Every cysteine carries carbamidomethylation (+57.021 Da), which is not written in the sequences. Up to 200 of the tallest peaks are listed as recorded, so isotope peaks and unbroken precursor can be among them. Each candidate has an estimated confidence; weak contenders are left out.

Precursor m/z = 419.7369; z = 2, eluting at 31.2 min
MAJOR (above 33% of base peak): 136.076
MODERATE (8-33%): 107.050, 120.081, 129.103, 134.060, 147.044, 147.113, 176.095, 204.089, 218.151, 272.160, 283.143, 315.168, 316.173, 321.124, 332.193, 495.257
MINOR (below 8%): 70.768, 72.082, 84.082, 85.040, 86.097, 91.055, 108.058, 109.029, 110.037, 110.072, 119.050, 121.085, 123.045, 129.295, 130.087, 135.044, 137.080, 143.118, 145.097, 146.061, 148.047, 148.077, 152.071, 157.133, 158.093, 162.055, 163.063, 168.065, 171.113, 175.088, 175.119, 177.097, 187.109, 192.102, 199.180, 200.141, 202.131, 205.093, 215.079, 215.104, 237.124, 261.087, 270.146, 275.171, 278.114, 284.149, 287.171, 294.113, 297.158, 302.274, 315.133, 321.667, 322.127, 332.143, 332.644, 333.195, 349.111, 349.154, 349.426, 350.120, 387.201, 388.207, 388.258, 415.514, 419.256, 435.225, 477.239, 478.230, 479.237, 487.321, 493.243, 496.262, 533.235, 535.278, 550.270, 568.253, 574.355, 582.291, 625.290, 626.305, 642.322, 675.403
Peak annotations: 147.113 y1, 218.151 y2, 275.171 y3, 388.258 y4, 487.321 y5, 574.355 y6, 675.403 y7, 129.103 y1-H2O, 130.087 y1-NH3, 200.141 y2-H2O, 237.124 a2, 72.082 immonium V, 84.082 immonium K-NH3, 86.097 immonium L/I, 136.076 immonium Y, 137.080 immonium Y+i
Possible identities: {"YTSVLGAK": "very strong, 99%"}
Modifications: none
Elemental formula: C38H63N9O12
Monoisotopic mass: 837.4596 Da
Precursor mass error: -0.4 ppm
Share of listed intensity explained: 31%
Bond coverage: 7 of 7
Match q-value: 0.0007
Protein match: RRM domain-containing protein (Esi_0144_0071, D7FKJ7)
Protein's organism: Ectocarpus siliculosus

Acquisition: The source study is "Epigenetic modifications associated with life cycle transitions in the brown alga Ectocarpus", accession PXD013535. Organism(s): Ectocarpus siliculosus. The sample: strain: Ec32; material: histones from isolated nuclei; extract: acid-extracted histones, SDS-PAGE gel band, protease digest. Digestion: trypsin. Fragment spectra were generated by HCD and measured on Q Exactive HF-X.